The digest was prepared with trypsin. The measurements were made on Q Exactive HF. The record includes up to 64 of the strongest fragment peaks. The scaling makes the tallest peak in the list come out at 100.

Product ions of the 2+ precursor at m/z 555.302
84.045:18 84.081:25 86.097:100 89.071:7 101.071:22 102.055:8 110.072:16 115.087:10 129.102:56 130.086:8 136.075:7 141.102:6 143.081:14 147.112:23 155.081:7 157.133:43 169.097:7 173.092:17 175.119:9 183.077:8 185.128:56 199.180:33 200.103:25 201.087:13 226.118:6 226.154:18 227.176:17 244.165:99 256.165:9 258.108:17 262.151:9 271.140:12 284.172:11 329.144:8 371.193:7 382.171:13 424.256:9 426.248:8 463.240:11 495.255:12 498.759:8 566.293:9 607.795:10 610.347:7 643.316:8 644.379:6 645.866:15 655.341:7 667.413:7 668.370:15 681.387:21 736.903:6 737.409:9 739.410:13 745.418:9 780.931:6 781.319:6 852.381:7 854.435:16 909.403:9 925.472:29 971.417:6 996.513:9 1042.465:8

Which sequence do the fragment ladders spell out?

The precursor appears at m/z 555.302 with charge 2+; its neutral mass is 1108.589 Da.

The y series is read from the C-terminus and starts from water plus a proton (19.018):
y1 147.112: +128.094 = K
y2 284.172: +137.060 = H
y4 426.248: +142.076 = a gap consistent with A + A
y6 668.370: +242.122 = a gap that could be E + L/I, or K + N
y7 739.410: +71.040 = A
y8 854.435: +115.025 = D
y9 925.472: +71.037 = A
y10 996.513: +71.041 = A
End of the y ladder to MH+: 113.08 = L/I

With a proton (1.007) as the starting point, the b ladder from the N-terminus reads:
b2 185.128: +184.121 = a gap that could be A + L/I
b3 256.165: +71.037 = A
b4 371.193: +115.028 = D

These singly charged ions give only part of the sequence: LAADA[242.122 Da][142.076 Da]HK. Mass does not tell L from I, so L stands for either.

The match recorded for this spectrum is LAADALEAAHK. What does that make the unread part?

242.122: LE, 242.127 by calculation
142.076: AA, 142.074 by calculation
The whole peptide comes to 1108.588 Da, against 1108.589 measured.

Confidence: secure
Assigned peaks:
Imm-E-H2O: 84.05
Imm-K-NH3: 84.08
Imm-L/I: 86.10
Imm-E: 102.06
Imm-H: 110.07
y1-H2O: 129.10
y1-NH3: 130.09
y1: 147.11
a2: 157.13
b2: 185.13
b3: 256.17
internal-AAD: 258.11
y2: 284.17
internal-AADA: 329.14
b4: 371.19
y4: 426.25
y9²⁺: 463.24
y10²⁺: 498.76
y6: 668.37
y7: 739.41
y8: 854.44
y9: 925.47
y10: 996.51